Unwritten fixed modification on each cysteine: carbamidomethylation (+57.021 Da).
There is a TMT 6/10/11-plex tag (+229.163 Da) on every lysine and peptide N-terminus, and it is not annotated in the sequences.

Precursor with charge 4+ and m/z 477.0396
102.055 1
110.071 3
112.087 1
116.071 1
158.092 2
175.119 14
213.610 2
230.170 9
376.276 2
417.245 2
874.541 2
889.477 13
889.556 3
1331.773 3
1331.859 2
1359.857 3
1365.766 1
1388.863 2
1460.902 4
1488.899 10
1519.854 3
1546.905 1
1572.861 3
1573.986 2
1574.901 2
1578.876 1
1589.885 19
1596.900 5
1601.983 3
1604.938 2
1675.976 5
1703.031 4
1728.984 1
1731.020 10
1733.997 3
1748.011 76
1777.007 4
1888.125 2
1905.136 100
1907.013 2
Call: ASEKQKEIER, probability 99%
PTMs: only the fixed ones | Theoretical neutral mass: 1904.1300 Da | Share of listed intensity explained: 53% | Cleavages seen: 7 of 9 | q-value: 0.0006 | Species: Homo sapiens | Order taken from the database: S2-E3, Q5-K6
Fragment matches:
| m/z | ion |
|---|---|
| 1905.136 | parent |
| 175.119 | y1 |
| 1731.020 | b9 |
| 1488.899 | b7 |
| 230.170 | intact tag |
| 1460.902 | a7 |
| 1703.031 | a9 |
| 1601.983 | b8 |
| 1359.857 | b6 |
| 1604.938 | y9 |
| 1388.863 | y7 |
| 417.245 | y3 |
| 1573.986 | a8 |
| 158.092 | y1-NH3 |
| 1331.859 | a6 |
| 874.541 | b4 |
| 112.087 | immonium R-NH3 |
| 102.055 | immonium E |

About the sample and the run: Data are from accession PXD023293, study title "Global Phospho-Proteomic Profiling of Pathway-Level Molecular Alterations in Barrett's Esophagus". Species of origin: Homo sapiens. Digestion of the proteins employed trypsin. For these measurements the instrument was Q Exactive HF-X. The software merged each recognised isotope cluster into one peak at charge 1.